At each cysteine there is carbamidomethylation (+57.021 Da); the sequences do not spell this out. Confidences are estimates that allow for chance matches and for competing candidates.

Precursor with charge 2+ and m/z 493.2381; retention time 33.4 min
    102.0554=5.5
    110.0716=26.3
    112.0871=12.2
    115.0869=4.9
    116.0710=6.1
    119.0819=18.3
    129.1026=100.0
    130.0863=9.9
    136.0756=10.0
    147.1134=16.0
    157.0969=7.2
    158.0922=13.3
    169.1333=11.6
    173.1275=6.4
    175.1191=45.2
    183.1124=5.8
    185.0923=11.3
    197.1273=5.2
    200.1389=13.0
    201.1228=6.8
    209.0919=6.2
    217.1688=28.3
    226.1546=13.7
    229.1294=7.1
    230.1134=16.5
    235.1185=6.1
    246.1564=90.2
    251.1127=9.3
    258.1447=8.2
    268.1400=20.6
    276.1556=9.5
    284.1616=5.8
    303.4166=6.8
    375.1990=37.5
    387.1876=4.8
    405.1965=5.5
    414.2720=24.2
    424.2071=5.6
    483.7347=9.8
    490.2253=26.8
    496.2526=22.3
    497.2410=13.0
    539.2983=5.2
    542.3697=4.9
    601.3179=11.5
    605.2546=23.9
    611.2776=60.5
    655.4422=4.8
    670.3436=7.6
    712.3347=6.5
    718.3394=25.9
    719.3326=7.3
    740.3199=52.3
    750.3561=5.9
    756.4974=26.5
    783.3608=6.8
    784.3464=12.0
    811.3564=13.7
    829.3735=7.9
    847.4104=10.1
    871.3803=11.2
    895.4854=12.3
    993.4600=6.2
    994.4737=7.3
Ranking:
#1 [Gln->pyro-Glu]-QRLDDEAR | firm, 99%
PTMs: cyclisation to pyroglutamate on the N-terminus; Monoisotopic mass: 984.4625 Da; Precursor error: -0.8 ppm; Matched intensity: 45%; Bonds covered: 6 of 7; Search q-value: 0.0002; Protein: Neurofilament heavy polypeptide (NEFH, P12036); Taxon: Homo sapiens; Neutral mass: 984.462 Da; Residues the ladder does not order: Q1-R2
Assignments: 102.0554 (imm(E)), 112.0871 (imm(R-NH3)), 158.0922 (y1-NH3+), 175.1191 (y1+), 229.1294 (y2-NH3+), 246.1564 (y2+), 251.1127 (b2-NH3+), 268.1400 (b2+), 375.1990 (y3+), 490.2253 (y4+), 496.2526 (b4+), 605.2546 (y5+), 611.2776 (b5+), 718.3394 (y6+), 740.3199 (b6+), 783.3608 (a7+), 811.3564 (b7+)

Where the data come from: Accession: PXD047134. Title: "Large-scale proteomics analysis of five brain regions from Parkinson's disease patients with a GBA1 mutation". Sample species: Homo sapiens. The sample: material: brain tissue; clinical group: idiopathic Parkinson's disease. Protein cleavage by trypsin. Instrument: Q Exactive HF (fragmentation by HCD).